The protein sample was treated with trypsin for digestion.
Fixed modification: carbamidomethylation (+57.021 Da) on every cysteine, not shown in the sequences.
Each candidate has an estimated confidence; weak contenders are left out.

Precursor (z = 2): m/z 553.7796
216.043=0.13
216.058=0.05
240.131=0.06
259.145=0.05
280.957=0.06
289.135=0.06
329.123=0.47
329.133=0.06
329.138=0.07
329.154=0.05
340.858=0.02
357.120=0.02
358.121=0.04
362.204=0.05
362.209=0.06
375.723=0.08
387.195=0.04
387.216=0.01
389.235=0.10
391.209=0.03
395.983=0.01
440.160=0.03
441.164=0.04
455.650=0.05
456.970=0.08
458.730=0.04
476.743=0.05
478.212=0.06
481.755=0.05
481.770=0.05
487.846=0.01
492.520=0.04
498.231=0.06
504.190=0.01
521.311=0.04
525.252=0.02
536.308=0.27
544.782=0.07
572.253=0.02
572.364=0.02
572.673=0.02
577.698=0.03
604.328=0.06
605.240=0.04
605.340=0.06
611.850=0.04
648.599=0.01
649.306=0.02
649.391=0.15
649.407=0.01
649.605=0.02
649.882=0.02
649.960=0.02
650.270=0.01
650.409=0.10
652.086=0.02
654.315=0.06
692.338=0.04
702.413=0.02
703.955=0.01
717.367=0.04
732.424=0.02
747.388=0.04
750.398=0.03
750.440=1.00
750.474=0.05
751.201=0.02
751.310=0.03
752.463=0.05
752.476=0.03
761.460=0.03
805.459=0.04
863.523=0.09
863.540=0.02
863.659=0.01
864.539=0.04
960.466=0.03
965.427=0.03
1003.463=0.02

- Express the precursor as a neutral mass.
  Applying (m/z − 1.00728) × 2 yields 1105.545 Da.

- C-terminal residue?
  It is lysine (K).

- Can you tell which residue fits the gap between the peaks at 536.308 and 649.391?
  The spacing of 113.083 matches leucine or isoleucine (L/I), whose residue mass is 113.084.

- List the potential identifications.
  Y(ph)ITLFIEK
P(correct): 99%

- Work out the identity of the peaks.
  a1: 216.043
a2: 329.123
b2: 357.120
internal TLF: 362.209
y6^2+: 375.723
y3: 389.235
b3-H2O: 440.160
y4: 536.308
y5: 649.391
y6-H2O: 732.424
y6: 750.440
y7: 863.523